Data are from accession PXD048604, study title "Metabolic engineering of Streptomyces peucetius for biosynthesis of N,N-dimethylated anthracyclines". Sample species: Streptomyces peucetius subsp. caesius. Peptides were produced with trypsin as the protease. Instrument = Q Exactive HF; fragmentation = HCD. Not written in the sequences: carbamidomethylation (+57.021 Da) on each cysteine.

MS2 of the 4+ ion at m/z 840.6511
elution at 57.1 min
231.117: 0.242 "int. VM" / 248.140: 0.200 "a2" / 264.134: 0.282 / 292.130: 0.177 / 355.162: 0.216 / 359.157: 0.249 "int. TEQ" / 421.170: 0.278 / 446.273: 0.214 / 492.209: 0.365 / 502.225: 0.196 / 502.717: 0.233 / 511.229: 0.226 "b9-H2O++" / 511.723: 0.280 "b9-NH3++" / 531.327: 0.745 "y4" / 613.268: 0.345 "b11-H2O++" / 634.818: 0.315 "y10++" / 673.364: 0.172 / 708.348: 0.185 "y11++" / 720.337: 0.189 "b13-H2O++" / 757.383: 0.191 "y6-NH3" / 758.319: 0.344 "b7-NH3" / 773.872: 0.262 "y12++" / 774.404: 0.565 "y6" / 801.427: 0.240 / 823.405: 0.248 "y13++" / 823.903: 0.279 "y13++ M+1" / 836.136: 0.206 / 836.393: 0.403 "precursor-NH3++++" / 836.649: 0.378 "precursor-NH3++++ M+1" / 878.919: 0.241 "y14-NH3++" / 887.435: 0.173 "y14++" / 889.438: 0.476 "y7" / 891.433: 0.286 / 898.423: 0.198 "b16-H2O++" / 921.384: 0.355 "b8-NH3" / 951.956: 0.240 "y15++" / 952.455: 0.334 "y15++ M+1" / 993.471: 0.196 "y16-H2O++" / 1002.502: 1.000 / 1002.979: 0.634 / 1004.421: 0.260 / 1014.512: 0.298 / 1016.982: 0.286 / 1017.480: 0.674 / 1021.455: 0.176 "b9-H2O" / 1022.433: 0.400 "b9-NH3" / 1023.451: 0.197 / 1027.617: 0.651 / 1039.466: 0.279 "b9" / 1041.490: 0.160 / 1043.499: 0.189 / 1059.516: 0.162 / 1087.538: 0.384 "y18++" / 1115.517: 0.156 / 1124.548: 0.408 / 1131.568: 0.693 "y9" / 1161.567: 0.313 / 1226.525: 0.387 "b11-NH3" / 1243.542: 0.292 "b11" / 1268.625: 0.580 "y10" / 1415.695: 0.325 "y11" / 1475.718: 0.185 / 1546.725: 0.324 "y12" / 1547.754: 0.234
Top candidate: QFDGRGNYTFGLTEQVMFHEIDQDKIDR
Certainty: 99%
Also possible: nothing close
Molecular formula: C147H219N41O48S | Calculated monoisotopic mass: 3358.5677 Da | Mass error: +2.3 ppm | Matched intensity: 57% | Backbone bonds with an ion: 13 of 27 | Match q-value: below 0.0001 | Protein: Large ribosomal subunit protein uL5 (rplE, A0ABY6IA52) | Residues: 126-153 | Organism: Streptomyces peucetius | Measured neutral mass: 3358.575 Da